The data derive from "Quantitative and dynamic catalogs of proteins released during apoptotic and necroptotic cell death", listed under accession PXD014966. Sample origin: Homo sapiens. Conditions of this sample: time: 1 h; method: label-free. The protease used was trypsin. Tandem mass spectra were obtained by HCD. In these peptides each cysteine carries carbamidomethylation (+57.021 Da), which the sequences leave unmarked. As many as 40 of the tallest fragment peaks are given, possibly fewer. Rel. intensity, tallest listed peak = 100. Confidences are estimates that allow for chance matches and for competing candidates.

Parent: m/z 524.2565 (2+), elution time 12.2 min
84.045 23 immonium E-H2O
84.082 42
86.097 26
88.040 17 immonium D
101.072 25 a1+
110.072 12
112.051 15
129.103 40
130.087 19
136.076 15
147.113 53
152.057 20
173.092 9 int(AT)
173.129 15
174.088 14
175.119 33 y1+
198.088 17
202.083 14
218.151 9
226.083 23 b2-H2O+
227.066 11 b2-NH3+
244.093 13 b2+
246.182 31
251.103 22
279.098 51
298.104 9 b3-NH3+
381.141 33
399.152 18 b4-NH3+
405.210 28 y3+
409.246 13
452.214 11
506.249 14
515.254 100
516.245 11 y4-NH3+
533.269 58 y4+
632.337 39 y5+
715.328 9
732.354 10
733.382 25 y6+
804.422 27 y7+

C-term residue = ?
The residue is arginine (R).

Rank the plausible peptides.
QDATVQTER
Certainty: high

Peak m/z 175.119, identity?
m/z 175.119 corresponds to y1+, i.e. the last residue (R), charge 1+.

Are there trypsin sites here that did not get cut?
None.